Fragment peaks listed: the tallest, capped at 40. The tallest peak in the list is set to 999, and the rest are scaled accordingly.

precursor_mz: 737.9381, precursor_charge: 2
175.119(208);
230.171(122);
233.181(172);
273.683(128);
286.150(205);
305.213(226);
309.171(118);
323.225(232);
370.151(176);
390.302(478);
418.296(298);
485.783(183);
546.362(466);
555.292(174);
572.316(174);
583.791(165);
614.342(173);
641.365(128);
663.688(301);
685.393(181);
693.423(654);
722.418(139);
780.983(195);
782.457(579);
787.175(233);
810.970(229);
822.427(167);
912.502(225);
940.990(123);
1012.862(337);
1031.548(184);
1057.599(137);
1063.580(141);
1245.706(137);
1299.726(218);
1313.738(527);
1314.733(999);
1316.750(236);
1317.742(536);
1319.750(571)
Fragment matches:
y1: 175.119
y2-NH3: 286.150
intact tag: 305.213
a1: 390.302
b1: 418.296
b2: 546.362
y5-NH3: 555.292
y5: 572.316
y6: 685.393
b3: 693.423
y7: 782.457
y8-NH3: 912.502
y9: 1057.599
Candidates, best first:
  (tmtpro)-LQFPLPTAQR [0.99]
Molecular formula: C62[13C]7H112N16[15N]2O17 | Monoisotopic mass: 1473.8628 Da | Precursor mass error: -0.8 ppm | Bond coverage: 6 of 9 | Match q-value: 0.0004 | Protein: Galactokinase (GALK1, P51570) | Stretches of unproven order: P6-Q9

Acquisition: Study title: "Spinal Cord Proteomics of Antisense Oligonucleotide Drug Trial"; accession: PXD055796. Sample: Homo sapiens. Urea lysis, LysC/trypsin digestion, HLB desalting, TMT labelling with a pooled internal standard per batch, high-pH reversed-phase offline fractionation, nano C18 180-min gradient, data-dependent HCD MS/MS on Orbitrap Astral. The sample: run type: fraction series; material: spinal cord tissue; extract: high-pH reversed-phase peptide fraction; fraction: 28. Cleaved with trypsin. How were the spectra acquired? On Orbitrap Astral, using HCD.